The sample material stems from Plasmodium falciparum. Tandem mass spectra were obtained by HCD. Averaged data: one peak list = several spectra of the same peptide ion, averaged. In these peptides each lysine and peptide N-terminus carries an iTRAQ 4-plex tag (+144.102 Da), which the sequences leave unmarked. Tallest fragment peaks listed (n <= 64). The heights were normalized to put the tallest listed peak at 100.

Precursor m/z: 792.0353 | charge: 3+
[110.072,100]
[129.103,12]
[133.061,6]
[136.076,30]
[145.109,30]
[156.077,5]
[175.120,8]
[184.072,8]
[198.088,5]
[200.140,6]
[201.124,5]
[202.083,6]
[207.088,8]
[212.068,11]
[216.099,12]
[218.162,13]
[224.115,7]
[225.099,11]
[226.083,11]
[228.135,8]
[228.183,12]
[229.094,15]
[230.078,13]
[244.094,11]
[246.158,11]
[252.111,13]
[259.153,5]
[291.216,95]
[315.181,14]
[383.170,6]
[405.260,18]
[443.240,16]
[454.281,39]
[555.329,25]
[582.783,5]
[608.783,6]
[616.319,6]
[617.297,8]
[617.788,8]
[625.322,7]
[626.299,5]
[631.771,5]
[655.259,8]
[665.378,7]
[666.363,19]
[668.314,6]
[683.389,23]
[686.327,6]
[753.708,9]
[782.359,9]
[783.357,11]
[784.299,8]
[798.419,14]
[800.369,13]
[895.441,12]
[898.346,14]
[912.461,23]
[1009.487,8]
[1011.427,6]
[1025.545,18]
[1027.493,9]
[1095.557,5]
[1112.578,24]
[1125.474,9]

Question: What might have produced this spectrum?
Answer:
  TS[+79.9663]QNENINHSLNDQTYK	98%

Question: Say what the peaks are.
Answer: imm. H 110.072, imm. Y 136.076, whole tag 145.109, int(NI-28) 200.140, int(SL) 201.124, int(ND-28) 202.083, int(HS-18) 207.088, int(NE-28) 216.099, a1 218.162, int(NH-28) 224.115, int(HS) 225.099, int(NE-18) 226.083, int(NI) 228.135, int(ND) 230.078, int(NE) 244.094, b1 246.158, int(NH) 252.111, y1 291.216, b2-98 315.181, b3-98 443.240, y2 454.281, y3 555.329, b9-98^2+ 582.783, y9-18^2+ 616.319, y9^2+ 625.322, b10-98^2+ 626.299, b9^2+ 631.771, b4 655.259, y4-18 665.378, y4-17 666.363, y4 683.389, b5-98 686.327, b5 784.299, y5 798.419, b6-98 800.369, y6-17 895.441, b6 898.346, y6 912.461, b7 1011.427, y7 1025.545, b8-98 1027.493, y8-17 1095.557, y8 1112.578, b8 1125.474

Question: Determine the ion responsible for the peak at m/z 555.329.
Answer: m/z 555.329 = y3; the last 3 residues (TYK), charge 1+.

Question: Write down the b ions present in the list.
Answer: b1, b4, b5, b6, b7, b8 and b9.